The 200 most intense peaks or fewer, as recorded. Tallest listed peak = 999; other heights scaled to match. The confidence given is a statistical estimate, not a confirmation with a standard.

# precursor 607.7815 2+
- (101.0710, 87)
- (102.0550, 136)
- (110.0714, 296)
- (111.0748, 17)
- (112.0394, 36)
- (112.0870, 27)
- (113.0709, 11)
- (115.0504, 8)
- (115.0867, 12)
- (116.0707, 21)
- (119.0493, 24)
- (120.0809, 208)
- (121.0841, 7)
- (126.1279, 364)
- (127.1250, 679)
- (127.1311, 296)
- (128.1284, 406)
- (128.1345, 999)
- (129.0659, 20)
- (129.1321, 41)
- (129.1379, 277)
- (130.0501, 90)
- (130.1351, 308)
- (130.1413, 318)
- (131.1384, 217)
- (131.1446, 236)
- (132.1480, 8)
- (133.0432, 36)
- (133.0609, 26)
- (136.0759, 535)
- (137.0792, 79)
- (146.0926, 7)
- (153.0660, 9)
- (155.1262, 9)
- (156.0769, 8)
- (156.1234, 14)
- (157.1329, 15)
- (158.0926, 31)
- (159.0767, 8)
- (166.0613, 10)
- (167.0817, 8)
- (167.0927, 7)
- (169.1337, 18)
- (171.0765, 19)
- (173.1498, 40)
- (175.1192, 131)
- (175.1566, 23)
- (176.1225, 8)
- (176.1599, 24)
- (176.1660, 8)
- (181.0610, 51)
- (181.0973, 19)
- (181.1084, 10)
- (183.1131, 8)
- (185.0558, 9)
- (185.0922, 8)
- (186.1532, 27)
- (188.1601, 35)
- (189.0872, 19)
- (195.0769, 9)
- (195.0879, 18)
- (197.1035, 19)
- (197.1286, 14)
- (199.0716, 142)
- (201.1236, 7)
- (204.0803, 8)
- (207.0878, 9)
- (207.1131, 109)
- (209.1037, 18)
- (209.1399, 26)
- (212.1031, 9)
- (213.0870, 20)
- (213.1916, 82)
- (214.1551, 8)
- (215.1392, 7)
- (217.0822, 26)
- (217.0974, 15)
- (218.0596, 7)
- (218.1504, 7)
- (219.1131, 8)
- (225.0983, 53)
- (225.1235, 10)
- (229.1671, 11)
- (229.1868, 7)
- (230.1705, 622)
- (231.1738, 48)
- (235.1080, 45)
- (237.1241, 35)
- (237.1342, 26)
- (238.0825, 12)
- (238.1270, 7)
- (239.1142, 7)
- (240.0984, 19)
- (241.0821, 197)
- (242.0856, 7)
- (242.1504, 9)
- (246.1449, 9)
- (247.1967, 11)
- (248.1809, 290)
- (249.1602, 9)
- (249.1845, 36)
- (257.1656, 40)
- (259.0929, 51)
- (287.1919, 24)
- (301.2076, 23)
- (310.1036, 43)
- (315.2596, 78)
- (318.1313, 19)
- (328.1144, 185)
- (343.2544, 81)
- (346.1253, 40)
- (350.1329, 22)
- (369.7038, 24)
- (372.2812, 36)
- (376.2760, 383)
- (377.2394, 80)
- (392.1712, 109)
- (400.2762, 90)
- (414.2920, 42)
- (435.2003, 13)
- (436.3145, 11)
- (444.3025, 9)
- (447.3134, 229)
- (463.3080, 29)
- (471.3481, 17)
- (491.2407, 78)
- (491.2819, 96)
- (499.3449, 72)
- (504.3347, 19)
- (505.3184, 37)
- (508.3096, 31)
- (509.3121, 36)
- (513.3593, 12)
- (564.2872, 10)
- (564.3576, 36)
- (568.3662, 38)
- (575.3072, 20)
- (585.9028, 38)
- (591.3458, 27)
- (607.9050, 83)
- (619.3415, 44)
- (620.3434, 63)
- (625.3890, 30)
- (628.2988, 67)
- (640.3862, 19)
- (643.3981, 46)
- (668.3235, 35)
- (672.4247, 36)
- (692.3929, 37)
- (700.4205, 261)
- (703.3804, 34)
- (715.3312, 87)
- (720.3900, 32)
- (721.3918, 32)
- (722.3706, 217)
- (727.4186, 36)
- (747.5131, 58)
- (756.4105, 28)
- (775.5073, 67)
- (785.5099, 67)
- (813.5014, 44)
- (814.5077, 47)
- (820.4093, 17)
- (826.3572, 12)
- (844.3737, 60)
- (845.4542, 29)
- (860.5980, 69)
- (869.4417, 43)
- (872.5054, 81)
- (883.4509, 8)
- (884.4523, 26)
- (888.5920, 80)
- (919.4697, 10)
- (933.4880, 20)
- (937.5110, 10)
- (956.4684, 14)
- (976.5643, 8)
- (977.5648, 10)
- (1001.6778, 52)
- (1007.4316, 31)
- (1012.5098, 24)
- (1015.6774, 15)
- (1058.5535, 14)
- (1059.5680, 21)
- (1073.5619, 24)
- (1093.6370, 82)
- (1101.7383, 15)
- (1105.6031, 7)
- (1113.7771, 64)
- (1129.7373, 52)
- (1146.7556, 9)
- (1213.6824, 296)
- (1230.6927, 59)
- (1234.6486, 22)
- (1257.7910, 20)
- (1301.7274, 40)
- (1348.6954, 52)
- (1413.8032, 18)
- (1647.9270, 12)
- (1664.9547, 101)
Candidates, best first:
1) [Acetyl]-SESFDC[Carbamidomethyl]AK[TMT6plex]	very high
Mods: acetylation on the N-terminus, carbamidomethylation on C6 and a TMT 6/10/11-plex tag on K8 | Molecular formula: C48[13C]4H80N11[15N]O19S | Monoisotopic mass: 1213.5488 Da | Bonds covered: 5 of 7 | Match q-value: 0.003 | Species: Homo sapiens | Observed mass: 1213.548 Da
Ion assignments: 128.1345 [reporter], 127.1250 [reporter], 230.1705 [whole tag], 128.1284 [reporter], 376.2760 [y1], 126.1279 [reporter], 130.1413 [reporter], 130.1351 [reporter], 127.1311 [reporter], 129.1379 [reporter], 131.1446 [reporter], 447.3134 [y2], 722.3706 [y4], 131.1384 [reporter], 120.0809 [immonium F], 241.0821 [b2-H2O], 328.1144 [b3-H2O], 102.0550 [a1], 259.0929 [b2], 231.1738 [whole tag M+1], 869.4417 [y5], 129.1321 [reporter], 346.1253 [b3], 133.0432 [immonium C(cam)], 350.1329 [int SFD], 318.1313 [a3], 956.4684 [y6], 132.1480 [reporter M+1], 121.0841 [immonium F M+1], 242.0856 [b2-H2O M+1]

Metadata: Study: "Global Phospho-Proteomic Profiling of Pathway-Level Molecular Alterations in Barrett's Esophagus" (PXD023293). Sample species: Homo sapiens. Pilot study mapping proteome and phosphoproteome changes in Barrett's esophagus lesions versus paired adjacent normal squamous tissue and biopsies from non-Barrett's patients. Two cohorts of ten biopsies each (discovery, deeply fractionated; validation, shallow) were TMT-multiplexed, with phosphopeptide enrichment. Recorded for this sample: material: esophageal biopsy; multiplexed: Barrett's esophagus, paired adjacent normal and non-Barrett's control biopsies. Peptides were produced with trypsin as the protease. Instrument used: Q Exactive HF-X. Where isotope peaks gave a fragment's charge, it was converted to its singly charged m/z.